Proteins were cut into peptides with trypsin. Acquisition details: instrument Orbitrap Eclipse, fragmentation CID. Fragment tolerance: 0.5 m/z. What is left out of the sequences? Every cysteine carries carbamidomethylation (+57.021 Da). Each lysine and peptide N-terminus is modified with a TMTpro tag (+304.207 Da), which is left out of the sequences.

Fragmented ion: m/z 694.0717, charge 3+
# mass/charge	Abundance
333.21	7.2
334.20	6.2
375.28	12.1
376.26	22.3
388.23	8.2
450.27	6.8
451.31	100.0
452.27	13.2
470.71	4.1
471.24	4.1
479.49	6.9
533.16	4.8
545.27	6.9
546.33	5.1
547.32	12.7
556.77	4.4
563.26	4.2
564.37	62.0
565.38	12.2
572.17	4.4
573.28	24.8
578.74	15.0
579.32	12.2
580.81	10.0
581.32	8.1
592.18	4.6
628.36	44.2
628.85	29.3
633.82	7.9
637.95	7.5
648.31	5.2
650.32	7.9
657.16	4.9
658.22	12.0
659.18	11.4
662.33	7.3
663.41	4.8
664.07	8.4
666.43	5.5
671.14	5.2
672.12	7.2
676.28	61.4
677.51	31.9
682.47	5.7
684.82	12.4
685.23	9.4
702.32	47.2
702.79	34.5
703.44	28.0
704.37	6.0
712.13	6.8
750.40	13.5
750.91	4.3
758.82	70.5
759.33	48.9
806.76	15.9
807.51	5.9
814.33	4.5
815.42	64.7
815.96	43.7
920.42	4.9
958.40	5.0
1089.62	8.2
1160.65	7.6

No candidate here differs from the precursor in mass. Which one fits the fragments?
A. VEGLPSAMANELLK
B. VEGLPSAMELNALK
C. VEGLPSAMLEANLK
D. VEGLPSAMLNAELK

VEGLPSAMANELLK, choice A. Matched b and y ions: 10 for A, 7 for B, 7 for C and 6 for D.

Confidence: 99%
Labelled peaks: 376.26 [a1], 451.31 [y1], 452.27 [y1 iso1], 545.27 [b8++], 547.32 [y2-NH3], 564.37 [y2], 565.38 [y2 iso1], 580.81 [b9++], 628.85 [b10-H2O++], 637.95 [b10++], 677.51 [y3], 702.32 [b11++], 758.82 [b12++], 815.42 [b13++], 1089.62 [b8], 1160.65 [b9]